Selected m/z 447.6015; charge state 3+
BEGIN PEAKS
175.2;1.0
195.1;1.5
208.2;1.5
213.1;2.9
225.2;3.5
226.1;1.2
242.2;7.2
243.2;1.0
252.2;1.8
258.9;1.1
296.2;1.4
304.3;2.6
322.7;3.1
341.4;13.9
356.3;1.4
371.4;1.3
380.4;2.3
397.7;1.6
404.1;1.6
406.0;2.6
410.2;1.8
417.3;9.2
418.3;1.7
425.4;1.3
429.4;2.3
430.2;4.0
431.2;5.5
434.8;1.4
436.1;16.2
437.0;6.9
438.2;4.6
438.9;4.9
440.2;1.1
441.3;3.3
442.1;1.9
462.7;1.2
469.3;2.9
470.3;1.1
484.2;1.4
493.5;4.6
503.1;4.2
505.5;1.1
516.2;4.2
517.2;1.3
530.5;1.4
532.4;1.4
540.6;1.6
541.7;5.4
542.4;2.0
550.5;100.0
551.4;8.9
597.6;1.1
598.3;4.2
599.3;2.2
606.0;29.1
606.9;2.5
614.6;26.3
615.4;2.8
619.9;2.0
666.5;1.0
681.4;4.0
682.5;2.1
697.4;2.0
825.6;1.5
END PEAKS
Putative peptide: LQNLLDKVIER
Probability correct: 99%
Monoisotopic mass: 1339.7823 Da | Mass error: +0.2 ppm | Explained intensity: 49% | Bond coverage: 9 of 10 | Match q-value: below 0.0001 | Precursor neutral mass: 1339.783 Da | Residues whose order the peaks leave open: E10-R11
Peak annotations: b2-NH3 = 225.2 | b2 = 242.2 | y2 = 304.3 | y5 2+ = 322.7 | y6 2+ = 380.4 | y3 = 417.3 | y3 M+1 = 418.3 | b4 = 469.3 | b4 M+1 = 470.3 | y8 2+ = 493.5 | y4 = 516.2 | y4 M+1 = 517.2 | y9 2+ = 550.5 | y10 2+ = 614.6

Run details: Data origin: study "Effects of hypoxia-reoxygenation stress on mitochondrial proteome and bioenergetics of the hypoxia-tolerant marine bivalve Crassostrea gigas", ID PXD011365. The biological source of the sample is Magallana gigas. Sample conditions: material: gill mitochondria; extract: phosphoprotein-enriched mitochondrial proteins. The peptides come from proteins digested with trypsin. Fragment m/z values are accurate only to about 0.5.